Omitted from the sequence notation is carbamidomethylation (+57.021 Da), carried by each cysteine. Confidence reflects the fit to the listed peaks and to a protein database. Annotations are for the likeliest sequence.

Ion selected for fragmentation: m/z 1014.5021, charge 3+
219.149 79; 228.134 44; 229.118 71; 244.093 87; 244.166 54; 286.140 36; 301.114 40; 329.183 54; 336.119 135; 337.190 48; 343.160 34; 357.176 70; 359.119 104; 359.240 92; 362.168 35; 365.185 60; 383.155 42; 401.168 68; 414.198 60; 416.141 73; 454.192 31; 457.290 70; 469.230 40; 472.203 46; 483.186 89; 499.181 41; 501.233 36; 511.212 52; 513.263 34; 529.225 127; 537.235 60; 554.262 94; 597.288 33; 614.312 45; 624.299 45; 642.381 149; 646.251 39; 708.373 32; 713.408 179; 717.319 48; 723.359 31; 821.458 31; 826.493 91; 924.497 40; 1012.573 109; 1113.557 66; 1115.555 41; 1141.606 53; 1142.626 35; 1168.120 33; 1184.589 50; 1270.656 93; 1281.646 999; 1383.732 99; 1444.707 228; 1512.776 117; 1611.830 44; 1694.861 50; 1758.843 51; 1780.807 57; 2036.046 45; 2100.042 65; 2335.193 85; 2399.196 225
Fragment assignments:
y2 +PK: 244.166
y4 +GR: 457.290
y7 +AGQ: 713.408
y8 +L: 826.493
y9 +W: 1012.573
y10 +E: 1141.606
y11 +E: 1270.656
y12 +L: 1383.732
y13 +E: 1512.776
y14 +V: 1611.830
y18: 2100.042
y21 +GLE: 2399.196
b3 +GDI: 286.140
b4 +D: 401.168
b5 +A: 472.203
b6 +G: 529.225
y18-64: 2036.046
y21-64: 2335.193
b4-18: 383.155
b5-18: 454.192
b6-18: 511.212
b7-18: 624.299
a6: 501.233
int GIG: 228.134
int DAG: 244.093
int ENV: 343.160
int LEN: 357.176
int GLEN: 414.198
Assignment: GDIDAGIGLENVQM[+15.9949]VELEEWLAGQGRPK at M+1, probability 0.55 or GDIDAGIGLEN[+0.9840]VQM[+15.9949]VELEEWLAGQGRPK, probability 0.35 or GDIDAGIGLENVQ[+0.9840]M[+15.9949]VELEEWLAGQGRPK, probability 0.10
From protein: Thiamine pyrimidine synthase (BJF96_g6495, A0AA45AKF8)
Taxon: Verticillium dahliae
Measured neutral mass: 3040.484 Da (M+1 peak)

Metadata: The sample is from Verticillium dahliae JR2. Recorded for this sample: strain: JR2; material: mycelium; medium: potato dextrose medium; time: 5 days growth; extract: GFP-Trap pull-down eluate. Digested with trypsin. MS instrument: Q Exactive HF. Note that fragments of known charge are reported as if singly charged.